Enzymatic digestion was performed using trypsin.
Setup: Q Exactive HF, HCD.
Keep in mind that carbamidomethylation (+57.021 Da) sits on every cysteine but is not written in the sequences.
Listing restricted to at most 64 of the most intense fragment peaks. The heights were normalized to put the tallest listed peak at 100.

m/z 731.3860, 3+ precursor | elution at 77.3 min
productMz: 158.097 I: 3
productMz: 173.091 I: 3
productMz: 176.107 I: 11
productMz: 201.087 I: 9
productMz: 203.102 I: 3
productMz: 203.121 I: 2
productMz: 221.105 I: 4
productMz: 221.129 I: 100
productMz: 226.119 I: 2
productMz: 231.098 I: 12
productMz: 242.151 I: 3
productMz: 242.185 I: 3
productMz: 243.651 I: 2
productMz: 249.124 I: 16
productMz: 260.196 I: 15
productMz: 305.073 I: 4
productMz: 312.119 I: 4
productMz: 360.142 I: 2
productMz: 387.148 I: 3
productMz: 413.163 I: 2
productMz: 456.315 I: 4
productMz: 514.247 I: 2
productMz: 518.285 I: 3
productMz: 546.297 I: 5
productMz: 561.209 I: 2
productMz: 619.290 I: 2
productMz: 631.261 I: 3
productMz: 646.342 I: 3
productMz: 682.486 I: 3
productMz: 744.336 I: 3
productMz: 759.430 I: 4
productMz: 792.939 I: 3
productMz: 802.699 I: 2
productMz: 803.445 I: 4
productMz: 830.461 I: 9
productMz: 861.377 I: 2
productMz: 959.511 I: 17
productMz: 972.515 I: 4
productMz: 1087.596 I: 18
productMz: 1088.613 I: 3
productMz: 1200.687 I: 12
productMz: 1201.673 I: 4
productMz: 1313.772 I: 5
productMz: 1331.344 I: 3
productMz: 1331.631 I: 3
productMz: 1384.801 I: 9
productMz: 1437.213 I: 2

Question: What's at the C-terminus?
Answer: Lysine, i.e. K.

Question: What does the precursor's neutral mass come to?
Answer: By the relation M = (m/z − 1.00728) × 3, M is 2191.136 Da.

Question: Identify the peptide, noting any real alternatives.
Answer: TFTEEAEALLKEAIQEELK
Match confidence: 99%

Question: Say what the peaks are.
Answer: int. EA-CO at 173.091; int. EA at 201.087; int. TE-CO at 203.102; a2 at 221.129; int. TE at 231.098; int. IQ at 242.151; y2-H2O at 242.185; b2 at 249.124; y2 at 260.196; int. TEE at 360.142; y4 at 518.285; y5 at 646.342; y6 at 759.430; y14++ at 792.939; y7 at 830.461; b8-H2O at 861.377; y8 at 959.511; y17++ at 972.515; y9 at 1087.596; y10 at 1200.687; y11 at 1313.772; y12 at 1384.801

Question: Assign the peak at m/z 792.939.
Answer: m/z: 792.939 | Ion: y14++ | Description: the last 14 residues (AEALLKEAIQEELK), charge 2+

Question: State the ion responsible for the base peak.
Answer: Peak at m/z 221.129, assigned a2: the first 2 residues (TF), charge 1+, minus CO.

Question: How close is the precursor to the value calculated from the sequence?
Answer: Referenced to the computed m/z of 731.3826, the error is +4.6 ppm.

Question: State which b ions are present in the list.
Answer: b2.